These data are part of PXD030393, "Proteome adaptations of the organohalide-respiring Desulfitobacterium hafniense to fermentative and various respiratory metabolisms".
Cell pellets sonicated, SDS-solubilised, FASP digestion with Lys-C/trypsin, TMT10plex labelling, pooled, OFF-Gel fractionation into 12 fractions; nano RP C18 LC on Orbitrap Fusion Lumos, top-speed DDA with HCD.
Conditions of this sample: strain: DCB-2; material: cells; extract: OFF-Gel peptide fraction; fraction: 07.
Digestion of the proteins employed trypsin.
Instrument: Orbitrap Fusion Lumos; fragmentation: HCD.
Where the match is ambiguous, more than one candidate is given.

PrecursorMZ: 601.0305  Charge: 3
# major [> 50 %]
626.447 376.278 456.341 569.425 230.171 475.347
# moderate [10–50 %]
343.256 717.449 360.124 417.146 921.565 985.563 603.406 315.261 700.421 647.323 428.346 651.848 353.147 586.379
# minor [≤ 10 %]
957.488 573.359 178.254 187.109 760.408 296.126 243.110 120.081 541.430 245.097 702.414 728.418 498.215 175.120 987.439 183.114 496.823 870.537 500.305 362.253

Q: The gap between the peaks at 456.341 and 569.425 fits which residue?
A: A difference of 113.084 is observed; it matches leucine or isoleucine (L/I), residue mass 113.084.

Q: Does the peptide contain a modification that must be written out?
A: Yes, the peptide carries a TMT 6/10/11-plex tag on the N-terminus, oxidation on M6 and a TMT 6/10/11-plex tag on K12.

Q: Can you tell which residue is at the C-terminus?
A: K, that is, lysine.

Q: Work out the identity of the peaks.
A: 376.278 (y1), 475.347 (y2), 603.406 (y3), 717.449 (y4), 343.256 (b1), 456.341 (b2), 569.425 (b3), 626.447 (b4), 870.537 (b6), 985.563 (b7), 586.379 (y3-NH3), 700.421 (y4-NH3), 921.565 (b7-CH4SO), 315.261 (a1), 428.346 (a2), 541.430 (a3), 243.110 (int. NQ), 245.097 (int. PM(ox)), 360.124 (int. PM(ox)D), 417.146 (int. GPM(ox)D), 230.171 (intact tag)

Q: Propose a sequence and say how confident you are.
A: (tmt)-LIIGPM(ox)DVNQVK(tmt), probability 99%

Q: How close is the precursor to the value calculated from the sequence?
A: That is an error of +6.2 ppm, since the calculated m/z is 601.0268.